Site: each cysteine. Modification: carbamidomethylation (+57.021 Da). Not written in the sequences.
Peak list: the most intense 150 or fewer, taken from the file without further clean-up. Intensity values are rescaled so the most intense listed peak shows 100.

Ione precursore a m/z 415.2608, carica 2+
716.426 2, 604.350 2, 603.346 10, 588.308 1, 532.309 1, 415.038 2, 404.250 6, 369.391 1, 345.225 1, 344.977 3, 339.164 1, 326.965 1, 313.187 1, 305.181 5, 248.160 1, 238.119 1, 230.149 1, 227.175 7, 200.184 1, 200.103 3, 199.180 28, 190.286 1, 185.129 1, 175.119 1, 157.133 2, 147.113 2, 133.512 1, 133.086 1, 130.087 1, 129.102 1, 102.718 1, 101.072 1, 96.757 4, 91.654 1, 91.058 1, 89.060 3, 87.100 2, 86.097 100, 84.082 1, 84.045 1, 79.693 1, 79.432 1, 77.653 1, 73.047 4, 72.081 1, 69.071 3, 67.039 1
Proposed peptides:
  ILAQVGTK [almost certain]
Molecular formula: C37H68N10O11
Calculated monoisotopic mass: 828.5069 Da
Precursor error: +0.2 ppm
Explained intensity: 86%
Bonds covered: 7 of 7
Precursor neutral mass: 828.507 Da
Stretches of unproven order: none
Ions assigned: y(1) at 147.113; y(2) at 248.160; y(3) at 305.181; y(4) at 404.250; y(5) at 532.309; y(6) at 603.346; y(7) at 716.426; b(2) at 227.175; y(1)-H2O at 129.102; y(1)-NH3 at 130.087; y(2)-H2O at 230.149; a(2) at 199.180; int LA-CO at 157.133; int LA at 185.129; int AQ at 200.103; int LAQ at 313.187; V immonium at 72.081; Q-NH3 immonium at 84.045; K-NH3 immonium at 84.082; L/I immonium at 86.097; Q immonium at 101.072; L/I immonium+i at 87.100; a(2)+i at 200.184; y(6)+i at 604.350

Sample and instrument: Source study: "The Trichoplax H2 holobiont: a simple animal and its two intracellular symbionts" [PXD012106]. This sample is of Trichoplax sp. H2 origin. Sample details: material: whole animals. The proteins were cleaved with trypsin. Fragmentation: HCD; instrument: Q Exactive.